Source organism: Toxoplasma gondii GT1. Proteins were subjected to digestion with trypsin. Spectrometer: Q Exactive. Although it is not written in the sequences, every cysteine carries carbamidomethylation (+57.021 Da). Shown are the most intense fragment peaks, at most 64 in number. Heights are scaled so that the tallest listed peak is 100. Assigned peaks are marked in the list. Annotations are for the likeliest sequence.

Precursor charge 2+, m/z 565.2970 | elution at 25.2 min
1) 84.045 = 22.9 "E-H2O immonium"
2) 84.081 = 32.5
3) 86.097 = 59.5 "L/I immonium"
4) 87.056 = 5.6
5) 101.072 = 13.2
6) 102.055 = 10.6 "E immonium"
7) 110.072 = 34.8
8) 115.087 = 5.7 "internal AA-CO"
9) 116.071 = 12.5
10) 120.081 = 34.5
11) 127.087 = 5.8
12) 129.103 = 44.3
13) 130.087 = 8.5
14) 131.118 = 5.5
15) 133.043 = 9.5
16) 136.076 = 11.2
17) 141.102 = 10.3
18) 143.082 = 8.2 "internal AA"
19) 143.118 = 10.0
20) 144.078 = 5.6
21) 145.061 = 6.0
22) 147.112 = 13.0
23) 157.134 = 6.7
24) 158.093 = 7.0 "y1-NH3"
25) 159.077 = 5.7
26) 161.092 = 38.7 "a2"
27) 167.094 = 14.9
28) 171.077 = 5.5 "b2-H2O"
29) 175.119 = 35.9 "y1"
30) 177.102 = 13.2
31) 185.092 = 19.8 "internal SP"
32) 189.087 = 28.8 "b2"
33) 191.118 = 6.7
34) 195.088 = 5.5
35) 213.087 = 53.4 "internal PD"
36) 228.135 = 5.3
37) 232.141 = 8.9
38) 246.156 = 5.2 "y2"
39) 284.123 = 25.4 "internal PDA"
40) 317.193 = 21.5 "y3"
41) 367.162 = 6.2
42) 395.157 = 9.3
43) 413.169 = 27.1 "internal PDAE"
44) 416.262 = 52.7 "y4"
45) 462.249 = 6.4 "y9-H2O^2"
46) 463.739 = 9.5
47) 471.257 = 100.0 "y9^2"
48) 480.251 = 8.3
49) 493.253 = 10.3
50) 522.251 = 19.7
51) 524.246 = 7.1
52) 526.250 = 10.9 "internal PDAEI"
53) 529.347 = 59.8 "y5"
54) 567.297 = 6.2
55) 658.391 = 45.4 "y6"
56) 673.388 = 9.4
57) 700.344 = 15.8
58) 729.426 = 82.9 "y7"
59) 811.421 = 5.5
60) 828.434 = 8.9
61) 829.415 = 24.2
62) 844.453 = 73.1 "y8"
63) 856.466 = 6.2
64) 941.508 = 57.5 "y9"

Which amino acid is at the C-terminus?
Arginine (R).

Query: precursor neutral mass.
It comes to 1128.579 Da, via (m/z − 1.00728) × 2.

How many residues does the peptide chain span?
Peptide length = 11 residues.

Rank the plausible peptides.
TSPDAEIVAAR
Confidence in the match: 99%

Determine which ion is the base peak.
The peak at m/z 471.257 is assigned to y9^2, which represents the last 9 residues (PDAEIVAAR), charge 2+.

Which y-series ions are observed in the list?
y1, y2, y3, y4, y5, y6, y7, y8 and y9.

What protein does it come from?
Putative autophagy-related protein 3 atg3 (TGGT1_236110, S7URH8), residues 263 to 273.

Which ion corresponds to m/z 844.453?
The m/z 844.453 peak is y8, meaning the last 8 residues (DAEIVAAR), charge 1+.